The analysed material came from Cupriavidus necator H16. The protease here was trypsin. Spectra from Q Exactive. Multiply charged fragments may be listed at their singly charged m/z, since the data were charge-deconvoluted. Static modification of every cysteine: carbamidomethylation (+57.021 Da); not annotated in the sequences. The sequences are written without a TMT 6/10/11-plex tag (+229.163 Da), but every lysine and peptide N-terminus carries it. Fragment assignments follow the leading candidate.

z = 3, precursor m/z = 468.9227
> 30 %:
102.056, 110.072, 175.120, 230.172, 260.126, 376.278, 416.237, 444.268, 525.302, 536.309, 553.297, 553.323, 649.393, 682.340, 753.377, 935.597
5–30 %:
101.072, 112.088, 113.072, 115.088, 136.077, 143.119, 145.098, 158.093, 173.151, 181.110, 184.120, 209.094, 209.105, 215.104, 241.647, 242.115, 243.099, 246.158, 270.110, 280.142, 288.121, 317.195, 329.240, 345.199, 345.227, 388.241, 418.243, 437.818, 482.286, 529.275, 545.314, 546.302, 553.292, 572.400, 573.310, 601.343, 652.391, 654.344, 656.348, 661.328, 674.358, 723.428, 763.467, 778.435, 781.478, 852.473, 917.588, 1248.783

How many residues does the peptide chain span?
Peptide length = 11 residues.

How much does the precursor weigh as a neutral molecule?
A neutral mass of 1403.746 Da follows from (m/z − 1.00728) × 3.

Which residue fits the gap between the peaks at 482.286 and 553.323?
The residue mass of alanine (A) is 71.037, which matches the gap of 71.037.

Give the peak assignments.
imm. E: 102.06
imm. H: 110.07
imm. R-NH3: 112.09
y1-NH3+: 158.09
y1+: 175.12
tag ion: 230.17
y4++: 241.65
internal-AHA: 280.14
b1+: 345.20
y3+: 345.23
a2+: 388.24
b2+: 416.24
y4+: 482.29
a3+: 525.30
b3+: 553.29
y5+: 553.32
y6+: 652.39
a4+: 654.34
b4+: 682.34
y7+: 723.43
b5+: 753.38
y8+: 852.47

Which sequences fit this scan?
DAHEAVAHAVR (very high)

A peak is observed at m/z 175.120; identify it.
m/z 175.120 is labelled y1+, which refers to the last residue (R), charge 1+.

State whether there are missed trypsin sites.
No, none.